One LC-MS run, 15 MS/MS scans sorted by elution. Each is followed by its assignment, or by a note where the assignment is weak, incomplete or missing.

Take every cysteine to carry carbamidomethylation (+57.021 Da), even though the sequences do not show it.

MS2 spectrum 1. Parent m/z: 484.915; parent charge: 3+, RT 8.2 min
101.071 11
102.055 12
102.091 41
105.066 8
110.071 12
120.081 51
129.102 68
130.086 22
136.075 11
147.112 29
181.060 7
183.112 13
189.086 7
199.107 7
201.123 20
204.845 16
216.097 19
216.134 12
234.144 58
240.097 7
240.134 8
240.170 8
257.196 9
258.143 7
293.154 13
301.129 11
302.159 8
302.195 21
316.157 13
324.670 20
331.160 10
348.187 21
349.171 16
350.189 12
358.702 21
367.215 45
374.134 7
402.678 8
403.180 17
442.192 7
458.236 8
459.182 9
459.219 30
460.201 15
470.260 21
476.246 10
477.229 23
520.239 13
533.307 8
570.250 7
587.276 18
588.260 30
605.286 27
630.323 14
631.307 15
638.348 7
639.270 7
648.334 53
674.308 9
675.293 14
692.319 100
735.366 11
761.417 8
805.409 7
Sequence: KKEFDISQQN[+0.9840]SK, probability 0.65; KKEFDISQQ[+0.9840]NSK, probability 0.20; KKEFDISQ[+0.9840]QNSK, probability 0.15
Protein: Myosin-6 (Myh6, Q02566)
What each peak is for the first candidate: 101.071 -> immonium Q, 102.055 -> immonium E, 120.081 -> immonium F, 129.102 -> b2++, 130.086 -> y1-NH3, 147.112 -> y1, 183.112 -> int(IS-H2O), 201.123 -> int(IS), 216.097 -> int(SQ), 216.134 -> y2-H2O, 234.144 -> y2, 240.134 -> int(KE-H2O), 240.170 -> b2-NH3, 257.196 -> b2, 258.143 -> int(KE), 316.157 -> b5-NH3++, 324.670 -> b5++, 331.160 -> y3-H2O, 349.171 -> y3, 459.182 -> int(SQQN[+0.9840]), 459.219 -> y4-H2O, 460.201 -> y4-NH3, 477.229 -> y4, 520.239 -> int(KEFD), 533.307 -> b4, 587.276 -> y5-H2O, 588.260 -> y5-NH3, 605.286 -> y5, 630.323 -> b5-H2O, 631.307 -> b5-NH3, 648.334 -> b5, 674.308 -> y6-H2O, 675.293 -> y6-NH3, 692.319 -> y6, 761.417 -> b6, 805.409 -> y7

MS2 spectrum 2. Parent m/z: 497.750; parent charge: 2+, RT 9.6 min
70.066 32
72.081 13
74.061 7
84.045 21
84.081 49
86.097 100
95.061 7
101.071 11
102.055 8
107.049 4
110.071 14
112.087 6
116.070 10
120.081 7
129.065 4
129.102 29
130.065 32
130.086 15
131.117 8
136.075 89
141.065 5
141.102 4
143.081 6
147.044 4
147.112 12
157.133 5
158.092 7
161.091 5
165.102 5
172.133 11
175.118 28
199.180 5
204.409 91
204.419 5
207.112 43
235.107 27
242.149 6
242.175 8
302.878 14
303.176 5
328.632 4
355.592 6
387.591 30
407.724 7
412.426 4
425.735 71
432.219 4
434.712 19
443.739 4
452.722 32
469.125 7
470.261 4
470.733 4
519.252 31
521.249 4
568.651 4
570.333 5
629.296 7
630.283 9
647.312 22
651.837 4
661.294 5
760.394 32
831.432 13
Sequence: YALQSQ[+0.9840]QR, probability 0.90; YALQSQQ[+0.9840]R, probability 0.10
Backbone bonds with an ion: 7 of 7
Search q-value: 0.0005
Protein: 3-ketoacyl-CoA thiolase, mitochondrial (Acaa2, Q8BWT1)
What each peak is for the first candidate: 84.045 -> immonium Q-NH3, 86.097 -> immonium L/I, 101.071 -> immonium Q, 112.087 -> immonium R-NH3, 136.075 -> immonium Y, 158.092 -> y1-NH3, 175.118 -> y1, 207.112 -> a2, 235.107 -> b2, 303.176 -> y2, 432.219 -> y3, 519.252 -> y4, 629.296 -> y5-H2O, 630.283 -> y5-NH3, 647.312 -> y5, 760.394 -> y6, 831.432 -> y7

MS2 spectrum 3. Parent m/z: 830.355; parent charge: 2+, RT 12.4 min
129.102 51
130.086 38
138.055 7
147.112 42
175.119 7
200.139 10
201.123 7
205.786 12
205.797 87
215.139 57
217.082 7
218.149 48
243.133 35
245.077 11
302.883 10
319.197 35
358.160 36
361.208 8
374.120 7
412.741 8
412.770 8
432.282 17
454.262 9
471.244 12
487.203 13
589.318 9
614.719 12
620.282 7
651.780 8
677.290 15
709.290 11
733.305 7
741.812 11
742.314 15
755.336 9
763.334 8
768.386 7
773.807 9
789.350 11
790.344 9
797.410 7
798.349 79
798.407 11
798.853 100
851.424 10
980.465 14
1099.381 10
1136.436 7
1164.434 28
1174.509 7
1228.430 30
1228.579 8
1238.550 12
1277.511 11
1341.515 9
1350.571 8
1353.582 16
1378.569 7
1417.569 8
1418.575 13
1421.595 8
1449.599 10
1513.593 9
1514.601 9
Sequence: LEDEEEM[+15.9949]NAELTAK with a sodium ion in place of a proton (+21.982 Da); the site is not settled, probability 0.90
What each peak is: 129.102 -> y1-H2O, 130.086 -> y1-NH3, 147.112 -> y1, 200.139 -> y2-H2O, 201.123 -> y2-NH3, 215.139 -> a2, 218.149 -> y2, 243.133 -> b2, 319.197 -> y3, 358.160 -> b3, 374.120 -> int(EDE), 432.282 -> y4, 487.203 -> b4, 651.780 -> y11++, 677.290 -> y12-CH4SO++, 709.290 -> y12++, 741.812 -> y13-CH4SO++, 742.314 -> y13-CH4SO++ M+1, 773.807 -> y13++, 798.349 -> precursor-CH4SO++, 798.853 -> precursor-CH4SO++ M+1, 1099.381 -> b9, 1164.434 -> b10-CH4SO, 1228.430 -> b10, 1238.550 -> y11-CH4SO, 1277.511 -> b11-CH4SO, 1341.515 -> b11, 1353.582 -> y12-CH4SO, 1417.569 -> y12, 1418.575 -> y12 M+1, 1449.599 -> b13-CH4SO, 1513.593 -> b13, 1514.601 -> b13 M+1

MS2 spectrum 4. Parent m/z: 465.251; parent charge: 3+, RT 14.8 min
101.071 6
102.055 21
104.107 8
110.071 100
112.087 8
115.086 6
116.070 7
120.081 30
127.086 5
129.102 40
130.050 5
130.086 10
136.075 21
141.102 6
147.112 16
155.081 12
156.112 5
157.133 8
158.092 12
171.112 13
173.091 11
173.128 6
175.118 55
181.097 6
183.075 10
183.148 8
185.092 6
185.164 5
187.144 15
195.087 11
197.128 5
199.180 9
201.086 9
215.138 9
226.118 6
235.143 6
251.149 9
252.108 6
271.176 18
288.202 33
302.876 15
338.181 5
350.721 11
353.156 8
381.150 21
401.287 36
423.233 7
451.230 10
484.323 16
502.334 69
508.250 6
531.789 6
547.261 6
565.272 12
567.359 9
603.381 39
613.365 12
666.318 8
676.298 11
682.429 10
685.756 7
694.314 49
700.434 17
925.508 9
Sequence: [+42.0106]-ASLHGGEPTTIIR, probability 0.90
Backbone bonds with an ion: 10 of 12
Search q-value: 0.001
Protein: Nidogen-1 (Nid1, P10493)
What each peak is: 102.055 -> immonium E, 110.071 -> immonium H, 112.087 -> immonium R-NH3, 158.092 -> y1-NH3, 173.091 -> a2, 175.118 -> y1, 183.075 -> b2-H2O, 187.144 -> int(TI-CO), 195.087 -> int(HG), 197.128 -> int(TI-H2O), 201.086 -> b2, 215.138 -> int(TI), 226.118 -> b4++, 251.149 -> int(LH), 252.108 -> int(HGG), 271.176 -> y2-NH3, 288.202 -> y2, 338.181 -> int(SLH), 350.721 -> y6++, 381.150 -> int(HGGE), 401.287 -> y3, 423.233 -> a4, 451.230 -> b4, 484.323 -> y4-H2O, 502.334 -> y4, 508.250 -> b5, 531.789 -> y10-H2O++, 547.261 -> b6-H2O, 565.272 -> b6, 603.381 -> y5, 666.318 -> a7, 676.298 -> b7-H2O, 682.429 -> y6-H2O, 694.314 -> b7, 700.434 -> y6, 925.508 -> y9-H2O

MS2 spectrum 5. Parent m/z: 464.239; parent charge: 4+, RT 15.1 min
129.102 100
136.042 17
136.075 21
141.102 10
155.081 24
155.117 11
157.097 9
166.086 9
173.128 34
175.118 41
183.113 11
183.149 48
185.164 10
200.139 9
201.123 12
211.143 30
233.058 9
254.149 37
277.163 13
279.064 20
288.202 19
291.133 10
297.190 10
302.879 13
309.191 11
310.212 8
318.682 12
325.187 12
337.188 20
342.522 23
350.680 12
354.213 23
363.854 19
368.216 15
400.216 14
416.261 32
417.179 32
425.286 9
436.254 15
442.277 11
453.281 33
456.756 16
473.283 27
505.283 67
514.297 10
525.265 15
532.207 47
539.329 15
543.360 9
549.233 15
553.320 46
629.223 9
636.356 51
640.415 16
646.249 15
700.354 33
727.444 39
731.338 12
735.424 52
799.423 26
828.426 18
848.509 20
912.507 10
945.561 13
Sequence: KAPGVM[+31.9898]DNPLVM[+15.9949]HQLR, probability 0.85
Backbone bonds with an ion: 13 of 15
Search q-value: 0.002
Protein: Myosin-6 (Myh6, Q02566)
What each peak is: 175.118 -> y1, 183.113 -> b2-NH3, 200.139 -> b2, 254.149 -> int(PGV), 277.163 -> y4++, 288.202 -> y2, 297.190 -> b3, 310.212 -> int(PLV), 318.682 -> y5-CH4SO++, 325.187 -> int(NPL), 337.188 -> y8+++, 350.680 -> y5++, 354.213 -> b4, 368.216 -> y6-CH4SO++, 400.216 -> y6++, 416.261 -> y3, 417.179 -> int(PGVM[+31.9898]), 425.286 -> a5, 436.254 -> b5-NH3, 453.281 -> b5, 456.756 -> y7++, 473.283 -> y8-CH4SO++, 505.283 -> y8++, 532.207 -> int(PGVM[+31.9898]D), 553.320 -> y4, 636.356 -> y5-CH4SO, 646.249 -> int(PGVM[+31.9898]DN), 700.354 -> y5, 731.338 -> b7, 735.424 -> y6-CH4SO, 799.423 -> y6, 848.509 -> y7-CH4SO, 912.507 -> y7, 945.561 -> y8-CH4SO

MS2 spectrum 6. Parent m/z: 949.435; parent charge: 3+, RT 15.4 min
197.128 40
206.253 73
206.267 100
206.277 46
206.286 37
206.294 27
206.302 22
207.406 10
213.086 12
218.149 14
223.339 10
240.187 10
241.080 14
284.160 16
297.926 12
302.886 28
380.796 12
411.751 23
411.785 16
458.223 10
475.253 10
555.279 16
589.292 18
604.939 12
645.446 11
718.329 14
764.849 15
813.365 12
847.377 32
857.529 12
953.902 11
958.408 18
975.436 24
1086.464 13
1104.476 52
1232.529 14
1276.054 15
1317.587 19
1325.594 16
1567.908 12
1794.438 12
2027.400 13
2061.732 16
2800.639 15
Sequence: VPVSGDVKEETEEENVEQEENQEAK isolated at M+1, probability 0.85
Backbone bonds with an ion: 10 of 24
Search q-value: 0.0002
Protein: Nebulette (Nebl, Q0II04)
What each peak is: 197.128 -> b2, 218.149 -> y2, 284.160 -> int(PVS), 458.223 -> y4-NH3, 475.253 -> y4, 555.279 -> b6, 589.292 -> y5, 718.329 -> y6, 764.849 -> b14++, 813.365 -> b15-NH3++, 847.377 -> y7, 958.408 -> y8-NH3, 975.436 -> y8, 1086.464 -> y9-H2O, 1104.476 -> y9, 1317.587 -> y11

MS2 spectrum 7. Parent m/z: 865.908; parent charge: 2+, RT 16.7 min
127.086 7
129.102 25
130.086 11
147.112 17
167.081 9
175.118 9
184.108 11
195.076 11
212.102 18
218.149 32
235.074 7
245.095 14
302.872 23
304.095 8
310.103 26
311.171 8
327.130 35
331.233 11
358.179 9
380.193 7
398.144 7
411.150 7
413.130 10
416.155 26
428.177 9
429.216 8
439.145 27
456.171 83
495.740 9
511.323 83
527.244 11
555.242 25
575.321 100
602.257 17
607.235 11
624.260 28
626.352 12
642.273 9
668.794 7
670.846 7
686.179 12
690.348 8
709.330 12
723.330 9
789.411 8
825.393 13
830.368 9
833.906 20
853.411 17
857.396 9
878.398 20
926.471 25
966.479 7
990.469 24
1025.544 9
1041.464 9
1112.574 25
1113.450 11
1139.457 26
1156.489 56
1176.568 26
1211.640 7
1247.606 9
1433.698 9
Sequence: [+26.0157]-QGDEVSVHYDPM[+15.9949]IAK, probability 0.85; [+26.0157]-QGDEVSVHYDP[+15.9949]MIAK, probability 0.05
Backbone bonds with an ion: 12 of 14
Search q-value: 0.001
Protein: Methylcrotonoyl-CoA carboxylase subunit alpha, mitochondrial (Mccc1, Q99MR8)
What each peak is for the first candidate: 127.086 -> a1, 129.102 -> y1-H2O, 130.086 -> y1-NH3, 147.112 -> y1, 184.108 -> a2, 195.076 -> b2-NH3, 212.102 -> b2, 218.149 -> y2, 245.095 -> int(PM[+15.9949]), 310.103 -> b3-NH3, 327.130 -> b3, 331.233 -> y3, 358.179 -> int(PM[+15.9949]I), 416.155 -> int(HYD), 428.177 -> a4, 429.216 -> int(PM[+15.9949]IA), 439.145 -> b4-NH3, 456.171 -> b4, 495.740 -> y8++, 511.323 -> y5-CH4SO, 527.244 -> a5, 555.242 -> b5, 575.321 -> y5, 624.260 -> b6-H2O, 626.352 -> y6-CH4SO, 642.273 -> b6, 690.348 -> y6, 723.330 -> b7-H2O, 789.411 -> y7-CH4SO, 833.906 -> precursor-CH4SO++, 853.411 -> y7, 857.396 -> precursor-NH3++, 878.398 -> b8, 926.471 -> y8-CH4SO, 990.469 -> y8, 1025.544 -> y9-CH4SO, 1041.464 -> b9, 1112.574 -> y10-CH4SO, 1139.457 -> b10-NH3, 1156.489 -> b10, 1176.568 -> y10, 1211.640 -> y11-CH4SO

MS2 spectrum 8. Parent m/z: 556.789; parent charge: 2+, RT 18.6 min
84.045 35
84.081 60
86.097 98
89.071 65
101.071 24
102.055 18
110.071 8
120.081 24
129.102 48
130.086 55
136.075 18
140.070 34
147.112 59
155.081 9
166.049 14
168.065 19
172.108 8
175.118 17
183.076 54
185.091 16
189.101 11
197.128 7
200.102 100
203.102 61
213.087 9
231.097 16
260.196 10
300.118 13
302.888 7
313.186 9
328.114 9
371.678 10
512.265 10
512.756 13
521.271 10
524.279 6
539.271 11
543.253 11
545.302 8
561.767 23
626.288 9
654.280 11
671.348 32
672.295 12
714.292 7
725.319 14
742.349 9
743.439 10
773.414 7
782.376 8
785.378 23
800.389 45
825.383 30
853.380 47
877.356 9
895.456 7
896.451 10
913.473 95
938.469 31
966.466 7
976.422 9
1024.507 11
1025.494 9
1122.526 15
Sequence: unassigned

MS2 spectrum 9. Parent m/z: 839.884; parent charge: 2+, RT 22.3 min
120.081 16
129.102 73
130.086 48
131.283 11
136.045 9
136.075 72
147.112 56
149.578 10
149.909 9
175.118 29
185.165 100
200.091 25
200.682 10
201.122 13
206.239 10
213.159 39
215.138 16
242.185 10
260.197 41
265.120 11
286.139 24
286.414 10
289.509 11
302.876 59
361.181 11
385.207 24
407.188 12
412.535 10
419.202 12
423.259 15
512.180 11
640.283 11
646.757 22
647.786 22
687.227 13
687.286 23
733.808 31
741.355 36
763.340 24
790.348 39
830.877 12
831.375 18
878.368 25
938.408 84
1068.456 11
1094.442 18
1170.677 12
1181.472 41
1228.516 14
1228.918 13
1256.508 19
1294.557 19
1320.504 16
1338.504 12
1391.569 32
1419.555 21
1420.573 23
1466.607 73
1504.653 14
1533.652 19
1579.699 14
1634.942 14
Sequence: VLGDLSSEDGCTYLK, carrying a sodium ion in place of a proton (+21.982 Da) at an undetermined site, probability 0.90
Protein: Methylcrotonoyl-CoA carboxylase subunit alpha, mitochondrial (Mccc1, Q99MR8)
What each peak is: 129.102 -> y1-H2O, 130.086 -> y1-NH3, 136.075 -> immonium Y, 147.112 -> y1, 185.165 -> a2, 201.122 -> int(LS), 213.159 -> b2, 242.185 -> a3, 260.197 -> y2, 265.120 -> int(TY), 286.139 -> int(LGD), 385.207 -> b4, 423.259 -> y3, 647.786 -> y11++, 733.808 -> y13++, 741.355 -> y6, 790.348 -> y14++, 830.877 -> precursor-H2O++, 831.375 -> precursor-NH3++, 878.368 -> y7, 938.408 -> b9, 1094.442 -> y9, 1181.472 -> y10, 1228.516 -> a12, 1256.508 -> b12, 1294.557 -> y11, 1391.569 -> y12-H2O, 1419.555 -> b13, 1466.607 -> y13, 1579.699 -> y14

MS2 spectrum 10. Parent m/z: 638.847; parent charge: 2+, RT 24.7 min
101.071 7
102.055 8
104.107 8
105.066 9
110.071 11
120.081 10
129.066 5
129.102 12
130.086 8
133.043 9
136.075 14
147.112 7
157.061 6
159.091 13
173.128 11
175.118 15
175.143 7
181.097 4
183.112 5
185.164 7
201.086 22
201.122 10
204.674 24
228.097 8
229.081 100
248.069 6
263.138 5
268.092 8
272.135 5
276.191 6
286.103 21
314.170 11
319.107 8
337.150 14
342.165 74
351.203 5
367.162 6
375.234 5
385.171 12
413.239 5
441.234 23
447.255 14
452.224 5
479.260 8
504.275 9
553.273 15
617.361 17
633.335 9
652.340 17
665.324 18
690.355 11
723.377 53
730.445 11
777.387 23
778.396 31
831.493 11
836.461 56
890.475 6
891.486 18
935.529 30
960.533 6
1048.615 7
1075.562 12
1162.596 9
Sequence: [+26.0157]-SDIVIAVTYNR, probability 0.85
Backbone bonds with an ion: 8 of 10
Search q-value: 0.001
Protein: Methylcrotonoyl-CoA carboxylase subunit alpha, mitochondrial (Mccc1, Q99MR8)
What each peak is: 136.075 -> immonium Y, 173.128 -> int(VT-CO), 175.118 -> y1, 183.112 -> int(VT-H2O), 201.086 -> a2, 201.122 -> int(VT), 229.081 -> b2, 272.135 -> y2-NH3, 314.170 -> a3, 342.165 -> b3, 413.239 -> a4, 441.234 -> b4, 452.224 -> y3, 553.273 -> y4, 652.340 -> y5, 723.377 -> y6, 836.461 -> y7, 935.529 -> y8, 1048.615 -> y9

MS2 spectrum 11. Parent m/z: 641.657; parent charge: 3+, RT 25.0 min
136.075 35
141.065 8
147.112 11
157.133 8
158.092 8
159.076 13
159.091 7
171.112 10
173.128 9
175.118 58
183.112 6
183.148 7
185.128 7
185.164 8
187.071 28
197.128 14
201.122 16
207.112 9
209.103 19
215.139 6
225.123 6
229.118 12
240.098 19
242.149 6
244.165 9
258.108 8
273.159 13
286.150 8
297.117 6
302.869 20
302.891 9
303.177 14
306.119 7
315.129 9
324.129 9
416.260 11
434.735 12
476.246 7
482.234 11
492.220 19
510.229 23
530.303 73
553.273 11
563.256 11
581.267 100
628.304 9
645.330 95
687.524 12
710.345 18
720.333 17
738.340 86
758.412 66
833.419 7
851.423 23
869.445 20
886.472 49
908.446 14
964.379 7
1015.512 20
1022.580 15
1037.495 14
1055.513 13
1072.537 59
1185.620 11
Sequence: HADTVAE[+14.0157]LGEQIDNLQR, probability 0.85
Backbone bonds with an ion: 12 of 16
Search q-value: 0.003
Protein: Myosin, heavy polypeptide 13, skeletal muscle (Myh13, B1AR69)
What each peak is: 158.092 -> y1-NH3, 159.076 -> int(AD-CO), 171.112 -> int(VA), 173.128 -> int(TV-CO), 175.118 -> y1, 183.112 -> int(TV-H2O), 187.071 -> int(AD), 201.122 -> int(TV), 209.103 -> b2, 229.118 -> int(ID), 240.098 -> int(EQ-H2O), 242.149 -> int(QI), 258.108 -> int(EQ), 286.150 -> y2-NH3, 297.117 -> int(GEQ-H2O), 303.177 -> y2, 306.119 -> b3-H2O, 315.129 -> int(GEQ), 324.129 -> b3, 416.260 -> y3, 434.735 -> y7-H2O++, 530.303 -> y4, 628.304 -> y5-NH3, 645.330 -> y5, 710.345 -> a7, 720.333 -> b7-H2O, 738.340 -> b7, 758.412 -> y6, 833.419 -> b8-H2O, 851.423 -> b8, 869.445 -> y7-NH3, 886.472 -> y7, 908.446 -> b9, 1015.512 -> y8, 1037.495 -> b10, 1055.513 -> y9-NH3, 1072.537 -> y9, 1185.620 -> y10

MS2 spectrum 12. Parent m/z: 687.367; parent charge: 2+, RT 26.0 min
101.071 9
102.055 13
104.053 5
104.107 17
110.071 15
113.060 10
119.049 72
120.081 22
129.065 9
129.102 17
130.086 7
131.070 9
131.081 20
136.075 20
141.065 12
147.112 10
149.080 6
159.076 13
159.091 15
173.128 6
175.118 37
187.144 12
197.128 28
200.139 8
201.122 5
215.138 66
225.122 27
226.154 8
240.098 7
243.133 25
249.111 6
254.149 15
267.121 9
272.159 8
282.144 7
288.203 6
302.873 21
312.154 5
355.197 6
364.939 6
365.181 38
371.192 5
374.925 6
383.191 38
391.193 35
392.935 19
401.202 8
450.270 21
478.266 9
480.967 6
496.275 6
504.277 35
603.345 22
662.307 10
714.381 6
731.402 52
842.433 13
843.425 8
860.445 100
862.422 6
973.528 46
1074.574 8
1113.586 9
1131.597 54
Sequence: ELGTIQ[+0.9840]QVISER, probability 0.98
Backbone bonds with an ion: 9 of 11
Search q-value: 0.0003
Protein: Collagen alpha-3(VI) chain (Col6a3, E9PWQ3)
What each peak is: 101.071 -> immonium Q, 102.055 -> a1, 131.081 -> int(GT-CO), 141.065 -> int(GT-H2O), 159.076 -> int(GT), 173.128 -> int(IS-CO), 175.118 -> y1, 201.122 -> int(IS), 215.138 -> a2, 225.122 -> b2-H2O, 243.133 -> b2, 272.159 -> a3, 282.144 -> b3-H2O, 371.192 -> int(IQ[+0.9840]Q), 383.191 -> b4-H2O, 391.193 -> y3, 401.202 -> b4, 478.266 -> y8-H2O++, 496.275 -> b5-H2O, 504.277 -> y4, 603.345 -> y5, 714.381 -> y6-NH3, 731.402 -> y6, 842.433 -> y7-H2O, 843.425 -> y7-NH3, 860.445 -> y7, 973.528 -> y8, 1074.574 -> y9, 1113.586 -> y10-H2O, 1131.597 -> y10

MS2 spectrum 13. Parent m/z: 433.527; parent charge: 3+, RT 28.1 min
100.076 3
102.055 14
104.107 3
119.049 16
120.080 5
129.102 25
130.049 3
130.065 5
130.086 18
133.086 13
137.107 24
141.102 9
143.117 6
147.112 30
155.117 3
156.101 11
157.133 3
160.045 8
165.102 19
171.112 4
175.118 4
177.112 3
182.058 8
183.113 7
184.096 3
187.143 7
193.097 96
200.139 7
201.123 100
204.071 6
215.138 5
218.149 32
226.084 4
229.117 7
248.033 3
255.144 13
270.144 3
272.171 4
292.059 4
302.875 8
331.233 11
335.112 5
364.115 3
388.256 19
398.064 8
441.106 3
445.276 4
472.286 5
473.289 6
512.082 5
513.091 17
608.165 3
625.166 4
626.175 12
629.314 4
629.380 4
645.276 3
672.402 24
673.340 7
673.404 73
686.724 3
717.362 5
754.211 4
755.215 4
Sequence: DIDDLELTLAK with an iron(III) ion in place of three protons (+52.911 Da) (unlocalised), probability 0.90
What each peak is: 102.055 -> immonium E, 129.102 -> y1-H2O, 130.086 -> y1-NH3, 147.112 -> y1, 200.139 -> y2-H2O, 201.123 -> a2, 218.149 -> y2, 229.117 -> b2, 331.233 -> y3, 512.082 -> b4, 625.166 -> b5, 754.211 -> b6

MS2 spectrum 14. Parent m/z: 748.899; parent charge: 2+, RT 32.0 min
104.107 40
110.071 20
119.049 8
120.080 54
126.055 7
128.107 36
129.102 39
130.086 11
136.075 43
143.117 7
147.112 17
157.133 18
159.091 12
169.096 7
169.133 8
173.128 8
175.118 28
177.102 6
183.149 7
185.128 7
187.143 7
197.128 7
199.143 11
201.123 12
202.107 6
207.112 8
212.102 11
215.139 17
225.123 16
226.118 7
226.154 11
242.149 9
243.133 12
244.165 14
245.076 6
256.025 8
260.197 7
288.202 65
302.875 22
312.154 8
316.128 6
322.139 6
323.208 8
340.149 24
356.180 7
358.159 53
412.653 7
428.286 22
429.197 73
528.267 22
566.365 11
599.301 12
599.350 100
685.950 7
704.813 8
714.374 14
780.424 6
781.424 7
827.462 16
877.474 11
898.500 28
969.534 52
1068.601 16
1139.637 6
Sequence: [+42.0106]-ISDAVAALDPVDLR, probability 0.90
Backbone bonds with an ion: 10 of 13
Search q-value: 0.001
Protein: Myomesin 2 (Myom2, Q14BI5)
What each peak is: 128.107 -> a1, 157.133 -> int(AL-CO), 169.133 -> int(PV-CO), 175.118 -> y1, 185.128 -> int(AL), 197.128 -> int(PV), 215.139 -> a2, 225.123 -> b2-H2O, 242.149 -> int(AVA), 243.133 -> b2, 288.202 -> y2, 312.154 -> int(DPV), 340.149 -> b3-H2O, 358.159 -> b3, 429.197 -> b4, 528.267 -> b5, 599.301 -> b6, 599.350 -> y5, 714.374 -> y6, 827.462 -> y7, 898.500 -> y8, 969.534 -> y9, 1068.601 -> y10, 1139.637 -> y11

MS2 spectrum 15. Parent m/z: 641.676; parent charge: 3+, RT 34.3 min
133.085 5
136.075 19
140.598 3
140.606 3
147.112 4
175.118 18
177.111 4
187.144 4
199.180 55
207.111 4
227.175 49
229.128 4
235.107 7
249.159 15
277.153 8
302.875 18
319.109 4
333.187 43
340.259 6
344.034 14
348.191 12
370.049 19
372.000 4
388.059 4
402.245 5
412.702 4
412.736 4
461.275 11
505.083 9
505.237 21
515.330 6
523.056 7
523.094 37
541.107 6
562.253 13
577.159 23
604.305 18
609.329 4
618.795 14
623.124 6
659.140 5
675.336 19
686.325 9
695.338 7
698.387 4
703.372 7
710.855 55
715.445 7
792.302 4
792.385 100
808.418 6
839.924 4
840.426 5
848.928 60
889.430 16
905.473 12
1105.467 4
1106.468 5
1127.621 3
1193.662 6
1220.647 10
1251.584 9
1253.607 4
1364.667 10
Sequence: LLIYAILPDGEVVGDSAR with a sodium ion in place of a proton (+21.982 Da) (unlocalised), probability 0.90
Protein: Alpha-2-macroglobulin (A2M, Q7SIH1)
What each peak is: 136.075 -> immonium Y, 175.118 -> y1, 199.180 -> a2, 207.111 -> int(YA-CO), 227.175 -> b2, 229.128 -> y2-NH3, 235.107 -> int(YA), 249.159 -> int(IY-CO), 277.153 -> int(IY), 333.187 -> y3, 340.259 -> b3, 348.191 -> int(IYA), 461.275 -> int(LIYA), 505.237 -> y5, 562.253 -> y11++, 604.305 -> y6, 618.795 -> y12++, 675.336 -> y13++, 703.372 -> y7, 710.855 -> y14++, 792.385 -> y15++, 839.924 -> y16-H2O++, 840.426 -> y16-H2O++ M+1, 848.928 -> y16++, 889.430 -> y9, 905.473 -> y17++, 1106.468 -> y11-NH3, 1220.647 -> b11

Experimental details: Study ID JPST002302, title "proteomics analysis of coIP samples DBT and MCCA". Origin (species): Mus musculus. Heart lysates in RIPA buffer immunoprecipitated with anti-DBT, anti-MCCA or IgG on protein G beads; tryptic peptides analysed label-free by nanoLC C18 on Q Exactive HF, positive ESI, data-dependent acquisition. Sample conditions: treatment: anti-MCCA antibody pull-down. Protease used: trypsin. Fragmentation | HCD.